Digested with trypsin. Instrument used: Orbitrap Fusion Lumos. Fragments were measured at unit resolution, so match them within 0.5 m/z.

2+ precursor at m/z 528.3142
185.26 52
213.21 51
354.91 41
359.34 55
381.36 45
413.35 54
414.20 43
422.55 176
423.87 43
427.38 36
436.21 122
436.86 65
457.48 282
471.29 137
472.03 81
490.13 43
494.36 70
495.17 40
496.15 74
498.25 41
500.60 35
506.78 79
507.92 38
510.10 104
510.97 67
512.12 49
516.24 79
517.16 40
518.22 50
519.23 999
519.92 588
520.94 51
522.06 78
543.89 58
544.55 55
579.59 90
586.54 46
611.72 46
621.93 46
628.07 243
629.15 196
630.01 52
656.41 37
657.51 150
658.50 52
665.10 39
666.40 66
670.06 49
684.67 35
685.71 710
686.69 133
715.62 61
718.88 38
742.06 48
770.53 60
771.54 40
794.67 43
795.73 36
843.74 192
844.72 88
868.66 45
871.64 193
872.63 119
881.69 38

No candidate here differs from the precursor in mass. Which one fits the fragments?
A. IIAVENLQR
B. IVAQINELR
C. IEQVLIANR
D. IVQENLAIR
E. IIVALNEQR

Answer: D, IVQENLAIR. For the b and y ions, the match counts are 2 for A, 5 for B, 4 for C, 8 for D and 3 for E.

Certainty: near certain
Interpreted peaks: 185.26 a2, 213.21 b2, 359.34 y3, 422.55 y7++, 472.03 y8++ or y4, 519.23 parent-H2O++, 843.74 y7, 844.72 y7 13C